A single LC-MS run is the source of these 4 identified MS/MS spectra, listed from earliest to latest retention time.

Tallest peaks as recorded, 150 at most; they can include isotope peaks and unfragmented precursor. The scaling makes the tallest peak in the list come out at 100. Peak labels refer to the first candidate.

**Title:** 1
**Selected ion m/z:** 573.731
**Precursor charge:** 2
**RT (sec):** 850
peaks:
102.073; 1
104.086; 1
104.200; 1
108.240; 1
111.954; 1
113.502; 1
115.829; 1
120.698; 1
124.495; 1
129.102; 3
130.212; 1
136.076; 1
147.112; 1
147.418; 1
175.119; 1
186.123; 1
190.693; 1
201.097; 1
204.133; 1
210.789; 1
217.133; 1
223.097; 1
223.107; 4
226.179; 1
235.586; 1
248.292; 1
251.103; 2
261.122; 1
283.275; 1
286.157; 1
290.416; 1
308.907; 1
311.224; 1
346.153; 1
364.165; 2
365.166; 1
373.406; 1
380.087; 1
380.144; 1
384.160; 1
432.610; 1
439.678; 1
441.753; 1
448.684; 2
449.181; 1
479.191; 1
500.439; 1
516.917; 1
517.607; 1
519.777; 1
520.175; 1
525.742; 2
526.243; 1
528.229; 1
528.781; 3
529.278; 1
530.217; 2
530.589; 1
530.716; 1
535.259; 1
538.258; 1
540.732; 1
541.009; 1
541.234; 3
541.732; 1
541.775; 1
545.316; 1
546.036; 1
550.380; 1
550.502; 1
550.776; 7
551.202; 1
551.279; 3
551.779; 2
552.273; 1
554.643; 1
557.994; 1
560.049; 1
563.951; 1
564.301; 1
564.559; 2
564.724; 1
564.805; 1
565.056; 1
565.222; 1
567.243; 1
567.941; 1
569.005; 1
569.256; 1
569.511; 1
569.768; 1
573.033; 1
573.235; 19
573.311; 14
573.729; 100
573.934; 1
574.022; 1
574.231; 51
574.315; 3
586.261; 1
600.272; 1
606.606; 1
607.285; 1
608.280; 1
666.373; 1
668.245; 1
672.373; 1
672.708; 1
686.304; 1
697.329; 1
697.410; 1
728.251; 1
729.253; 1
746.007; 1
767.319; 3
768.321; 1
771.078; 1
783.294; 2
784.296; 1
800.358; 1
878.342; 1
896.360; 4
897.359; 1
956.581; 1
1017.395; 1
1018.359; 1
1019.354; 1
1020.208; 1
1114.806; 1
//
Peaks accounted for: 129.102 y1-H2O | 136.076 imm. Y | 147.112 y1 | 186.123 y2-H2O | 204.133 y2 | 223.107 a2 | 251.103 b2 | 346.153 y3-H2O | 364.165 y3 | 365.166 y3 iso1 | 380.144 b3 | 384.160 y6++ | 439.678 y7-H2O++ | 448.684 y7++ | 449.181 y7++ iso1 | 479.191 y4 | 530.217 y8++ | 530.716 y8++ iso1 | 564.724 precursor-H2O++ | 565.222 precursor-H2O++ iso1 | 573.729 precursor++ | 574.231 precursor++ iso1 | 607.285 y5 | 767.319 y6 | 768.321 y6 iso1 | 783.294 b6 | 784.296 b6 iso1 | 878.342 y7-H2O | 896.360 y7 | 897.359 y7 iso1
Match: SYEC(cam)KDC(cam)GK
Confidence in the match: high, 99%
Elemental formula: C45H71N13O18S2

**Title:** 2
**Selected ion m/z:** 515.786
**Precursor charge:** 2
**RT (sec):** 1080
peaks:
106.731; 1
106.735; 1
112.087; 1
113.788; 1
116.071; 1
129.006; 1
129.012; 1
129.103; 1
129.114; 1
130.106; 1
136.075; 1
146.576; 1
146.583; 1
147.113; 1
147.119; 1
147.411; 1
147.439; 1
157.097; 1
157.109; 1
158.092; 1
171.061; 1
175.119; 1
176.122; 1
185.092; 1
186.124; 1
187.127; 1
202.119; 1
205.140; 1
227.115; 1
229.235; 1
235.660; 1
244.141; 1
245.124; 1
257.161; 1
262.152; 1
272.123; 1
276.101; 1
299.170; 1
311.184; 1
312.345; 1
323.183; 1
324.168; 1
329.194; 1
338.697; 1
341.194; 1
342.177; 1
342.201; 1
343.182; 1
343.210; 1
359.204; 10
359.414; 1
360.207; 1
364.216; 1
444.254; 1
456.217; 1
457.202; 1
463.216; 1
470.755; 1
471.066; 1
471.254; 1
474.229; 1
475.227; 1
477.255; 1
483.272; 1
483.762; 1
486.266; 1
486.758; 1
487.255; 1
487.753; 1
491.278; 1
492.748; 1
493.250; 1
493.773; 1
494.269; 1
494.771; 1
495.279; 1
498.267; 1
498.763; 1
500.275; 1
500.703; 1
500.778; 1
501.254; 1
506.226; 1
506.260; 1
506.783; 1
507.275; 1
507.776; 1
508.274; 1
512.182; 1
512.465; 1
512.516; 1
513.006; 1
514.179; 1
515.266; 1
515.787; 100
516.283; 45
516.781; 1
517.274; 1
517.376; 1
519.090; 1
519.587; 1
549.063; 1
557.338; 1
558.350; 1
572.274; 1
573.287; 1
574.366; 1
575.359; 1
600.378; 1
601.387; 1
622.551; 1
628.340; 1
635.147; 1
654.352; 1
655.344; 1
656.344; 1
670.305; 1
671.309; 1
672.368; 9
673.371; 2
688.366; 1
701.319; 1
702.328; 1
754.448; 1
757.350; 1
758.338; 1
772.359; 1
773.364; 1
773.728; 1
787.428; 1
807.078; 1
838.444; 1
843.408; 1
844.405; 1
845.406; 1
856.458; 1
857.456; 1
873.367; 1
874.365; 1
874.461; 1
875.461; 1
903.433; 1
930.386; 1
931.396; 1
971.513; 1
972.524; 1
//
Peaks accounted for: 112.087 imm. R-NH3 | 129.114 a1 | 157.097 internal PS-CO | 157.109 y1-H2O | 158.092 y1-NH3 | 175.119 y1 | 176.122 y1 iso1 | 185.092 internal PS | 227.115 b2-NH3 | 244.141 b2 | 245.124 y2-NH3 | 262.152 y2 | 341.194 y3-H2O | 342.177 y3-NH3 | 342.201 y3-H2O iso1 | 343.182 y3-NH3 iso1 | 343.210 b3 | 359.204 y3 | 360.207 y3 iso1 | 444.254 b4 | 456.217 y4-H2O | 457.202 y4-NH3 | 474.229 y4 | 506.783 precursor-H2O++ | 507.275 precursor-NH3++ | 507.776 precursor-NH3++ iso1 | 508.274 precursor-NH3++ iso2 | 515.787 precursor++ | 557.338 b5 | 654.352 b6-H2O | 655.344 b6-NH3 | 656.344 b6-NH3 iso1 | 672.368 b6 | 673.371 b6 iso1 | 688.366 y6 | 787.428 y7 | 838.444 b8-H2O | 856.458 b8 | 857.456 b8 iso1 | 874.461 y8 | 875.461 y8 iso1
Match: RSVTLDPSR
Confidence in the match: fairly high, 90%
Elemental formula: C42H75N15O15

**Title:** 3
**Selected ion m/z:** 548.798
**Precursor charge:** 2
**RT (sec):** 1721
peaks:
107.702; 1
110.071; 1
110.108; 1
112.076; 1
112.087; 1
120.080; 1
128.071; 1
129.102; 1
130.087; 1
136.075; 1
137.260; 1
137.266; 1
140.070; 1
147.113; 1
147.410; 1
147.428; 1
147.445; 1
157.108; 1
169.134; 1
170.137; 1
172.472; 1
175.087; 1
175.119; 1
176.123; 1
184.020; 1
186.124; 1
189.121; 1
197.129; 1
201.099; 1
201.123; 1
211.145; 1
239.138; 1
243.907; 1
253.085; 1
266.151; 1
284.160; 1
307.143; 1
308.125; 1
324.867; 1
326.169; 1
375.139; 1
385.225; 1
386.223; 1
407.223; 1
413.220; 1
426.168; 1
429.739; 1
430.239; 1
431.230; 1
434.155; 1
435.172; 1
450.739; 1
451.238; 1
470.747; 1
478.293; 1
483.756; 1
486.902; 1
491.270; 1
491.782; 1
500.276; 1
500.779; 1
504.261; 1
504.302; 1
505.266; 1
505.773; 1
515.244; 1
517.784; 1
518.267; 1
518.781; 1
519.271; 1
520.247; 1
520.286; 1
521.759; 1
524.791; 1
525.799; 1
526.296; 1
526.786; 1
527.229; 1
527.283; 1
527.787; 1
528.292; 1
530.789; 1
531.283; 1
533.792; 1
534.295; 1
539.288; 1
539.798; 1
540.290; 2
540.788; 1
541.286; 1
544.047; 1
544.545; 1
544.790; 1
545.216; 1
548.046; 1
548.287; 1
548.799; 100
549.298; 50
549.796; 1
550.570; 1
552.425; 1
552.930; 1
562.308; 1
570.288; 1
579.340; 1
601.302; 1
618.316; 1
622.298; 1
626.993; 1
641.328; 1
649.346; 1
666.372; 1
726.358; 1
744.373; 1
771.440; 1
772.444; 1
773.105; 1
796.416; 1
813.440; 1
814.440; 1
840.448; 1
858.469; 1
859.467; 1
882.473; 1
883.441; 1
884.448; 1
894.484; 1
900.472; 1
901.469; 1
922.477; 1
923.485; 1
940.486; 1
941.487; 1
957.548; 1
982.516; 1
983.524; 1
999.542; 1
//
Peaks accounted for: 112.087 imm. R-NH3 | 120.080 imm. F | 157.108 y1-H2O | 169.134 a2 | 170.137 a2 iso1 | 175.119 y1 | 176.123 y1 iso1 | 197.129 b2 | 266.151 b3-H2O | 284.160 b3 | 407.223 y6++ | 413.220 b4-H2O | 431.230 b4 | 450.739 y7++ | 451.238 y7++ iso1 | 478.293 y3 | 491.270 y8-H2O++ | 500.276 y8++ | 500.779 y8++ iso1 | 518.267 b5 | 519.271 b5 iso1 | 539.798 precursor-H2O++ | 540.290 precursor-NH3++ | 540.788 precursor-NH3++ iso1 | 541.286 precursor-NH3++ iso2 | 548.799 precursor++ | 549.298 precursor++ iso1 | 549.796 precursor++ iso2 | 562.308 y4-NH3 | 579.340 y4 | 601.302 b6-H2O | 649.346 y5-NH3 | 666.372 y5 | 796.416 y6-NH3 | 813.440 y6 | 814.440 y6 iso1 | 882.473 y7-H2O | 883.441 y7-NH3 | 884.448 y7-NH3 iso1 | 894.484 a8 | 900.472 y7 | 901.469 y7 iso1 | 922.477 b8 | 923.485 b8 iso1 | 982.516 y8-NH3 | 983.524 y8-NH3 iso1 | 999.542 y8
Match: PVSFSTFRR
Confidence in the match: high, 99%
Elemental formula: C50H77N15O13

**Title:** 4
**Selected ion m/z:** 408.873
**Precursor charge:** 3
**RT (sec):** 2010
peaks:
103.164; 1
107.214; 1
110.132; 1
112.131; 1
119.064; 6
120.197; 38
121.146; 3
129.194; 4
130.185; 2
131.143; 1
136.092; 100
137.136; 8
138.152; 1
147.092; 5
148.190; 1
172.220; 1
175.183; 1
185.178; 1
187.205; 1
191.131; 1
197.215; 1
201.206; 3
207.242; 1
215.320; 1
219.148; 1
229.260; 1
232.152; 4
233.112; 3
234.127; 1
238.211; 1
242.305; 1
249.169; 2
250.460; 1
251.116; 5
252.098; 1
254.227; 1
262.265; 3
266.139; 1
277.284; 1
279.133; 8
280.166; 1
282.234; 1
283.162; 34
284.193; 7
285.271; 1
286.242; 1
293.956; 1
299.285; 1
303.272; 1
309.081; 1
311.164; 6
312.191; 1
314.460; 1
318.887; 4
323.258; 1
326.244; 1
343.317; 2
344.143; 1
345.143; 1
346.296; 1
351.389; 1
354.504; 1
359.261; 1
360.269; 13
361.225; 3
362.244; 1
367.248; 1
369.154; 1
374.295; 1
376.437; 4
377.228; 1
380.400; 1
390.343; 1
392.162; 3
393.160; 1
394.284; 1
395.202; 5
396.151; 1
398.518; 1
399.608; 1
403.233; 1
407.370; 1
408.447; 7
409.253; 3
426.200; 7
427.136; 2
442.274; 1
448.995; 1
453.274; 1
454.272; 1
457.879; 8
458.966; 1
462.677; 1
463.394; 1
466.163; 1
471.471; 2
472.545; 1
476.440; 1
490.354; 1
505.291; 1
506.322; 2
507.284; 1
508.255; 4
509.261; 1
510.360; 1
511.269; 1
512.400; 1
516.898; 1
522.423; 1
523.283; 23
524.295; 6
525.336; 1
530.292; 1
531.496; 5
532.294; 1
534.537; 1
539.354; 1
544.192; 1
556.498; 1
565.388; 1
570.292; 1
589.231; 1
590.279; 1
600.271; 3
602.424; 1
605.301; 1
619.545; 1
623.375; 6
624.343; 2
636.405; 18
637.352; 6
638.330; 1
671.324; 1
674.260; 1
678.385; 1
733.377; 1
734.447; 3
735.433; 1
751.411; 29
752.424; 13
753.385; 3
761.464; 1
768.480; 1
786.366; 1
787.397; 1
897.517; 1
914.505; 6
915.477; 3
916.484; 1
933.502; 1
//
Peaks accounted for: 505.291 y4-H2O | 589.231 b4 | 751.411 y6
Match: YFYDLYGRK
Confidence in the match: fairly high, 85%
Elemental formula: C60H81N13O15

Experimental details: Sample details: run type: standard. The fragments were produced by HCD. The sample consists of synthetic peptides.